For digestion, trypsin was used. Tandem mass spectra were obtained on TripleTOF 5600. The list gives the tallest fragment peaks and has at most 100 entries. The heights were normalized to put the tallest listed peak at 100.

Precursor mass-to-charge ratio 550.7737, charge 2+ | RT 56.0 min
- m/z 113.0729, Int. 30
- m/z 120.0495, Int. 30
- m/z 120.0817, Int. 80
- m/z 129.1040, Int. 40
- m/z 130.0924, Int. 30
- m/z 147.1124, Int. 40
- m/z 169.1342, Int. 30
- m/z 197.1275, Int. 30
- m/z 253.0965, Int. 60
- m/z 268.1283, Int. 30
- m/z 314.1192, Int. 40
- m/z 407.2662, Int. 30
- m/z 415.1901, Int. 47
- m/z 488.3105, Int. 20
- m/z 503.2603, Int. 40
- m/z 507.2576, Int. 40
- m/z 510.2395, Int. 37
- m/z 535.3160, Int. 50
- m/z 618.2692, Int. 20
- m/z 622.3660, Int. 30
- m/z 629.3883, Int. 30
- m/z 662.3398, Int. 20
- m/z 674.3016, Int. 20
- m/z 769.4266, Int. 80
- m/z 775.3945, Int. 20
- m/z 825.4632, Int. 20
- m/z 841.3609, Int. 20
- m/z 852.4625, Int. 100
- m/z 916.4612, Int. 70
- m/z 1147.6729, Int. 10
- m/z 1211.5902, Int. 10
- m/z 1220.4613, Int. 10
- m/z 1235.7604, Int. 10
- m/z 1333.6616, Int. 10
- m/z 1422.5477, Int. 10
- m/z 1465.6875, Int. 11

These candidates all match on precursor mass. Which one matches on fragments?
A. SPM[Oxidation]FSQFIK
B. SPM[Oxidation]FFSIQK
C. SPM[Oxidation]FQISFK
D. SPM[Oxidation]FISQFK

SPM[Oxidation]FSQFIK (A). Matched ions (b and y): 8 for A, 5 for B, 5 for C and 5 for D.

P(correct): 0.99
Fragment ions: 120.0817 (F immonium), 129.1040 (y(1)-18), 147.1124 (y(1)), 268.1283 (b(3)-64), 314.1192 (b(3)-18), 407.2662 (y(3)), 507.2576 (y(8)^2+), 510.2395 (internal FSQF), 535.3160 (y(4)), 622.3660 (y(5)), 769.4266 (y(6)), 841.3609 (b(7)), 852.4625 (y(7)-64), 916.4612 (y(7))